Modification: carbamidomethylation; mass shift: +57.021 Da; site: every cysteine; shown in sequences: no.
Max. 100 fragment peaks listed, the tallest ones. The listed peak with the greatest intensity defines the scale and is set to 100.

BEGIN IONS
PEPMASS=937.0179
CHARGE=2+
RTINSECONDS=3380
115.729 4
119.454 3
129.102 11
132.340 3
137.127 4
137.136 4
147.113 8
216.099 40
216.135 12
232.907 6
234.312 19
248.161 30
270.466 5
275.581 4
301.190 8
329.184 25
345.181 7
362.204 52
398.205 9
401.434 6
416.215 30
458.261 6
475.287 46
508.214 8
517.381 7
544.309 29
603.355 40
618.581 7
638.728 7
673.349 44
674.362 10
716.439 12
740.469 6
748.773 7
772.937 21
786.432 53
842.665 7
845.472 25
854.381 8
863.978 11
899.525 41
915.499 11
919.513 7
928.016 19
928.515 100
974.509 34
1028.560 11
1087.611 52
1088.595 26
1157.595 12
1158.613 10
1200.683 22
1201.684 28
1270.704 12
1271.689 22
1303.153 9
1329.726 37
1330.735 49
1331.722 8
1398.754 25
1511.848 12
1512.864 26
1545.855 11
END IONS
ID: SGALSKEILEELQLNTK 99%
Modified residues: none
Chemical formula: C81H141N21O29
Explained intensity: 79%
Organism: Homo sapiens
Measured neutral mass: 1872.021 Da
Order not fixed by the main ion series: S1-A3
Annotation: 928.52 precursor-17^2 | 786.43 b8 | 362.20 y3 | 1087.61 y9 | 1330.74 y11 13C | 475.29 y4 | 673.35 b7 | 899.53 b9 | 603.36 y5 | 216.10 b3 | 1329.73 y11 | 974.51 y8 | 248.16 y2 | 416.22 b5 | 544.31 b6 | 1201.68 y10 13C | 329.18 b4 | 845.47 y7 | 1398.75 b13 | 1200.68 y10 | 772.94 y13^2 | 928.02 precursor-18^2 | 1270.70 b12 | 716.44 y6 | 1157.60 b11 | 216.14 int(SK) | 1511.85 b14 | 1028.56 b10 | 863.98 b16^2 | 129.10 y1-18 | 398.21 b5-18 | 301.19 a4 | 147.11 y1 | 345.18 y3-17 | 458.26 y4-17

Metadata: The material is from Homo sapiens. Enzyme used for proteolysis: trypsin. Fragmented using HCD.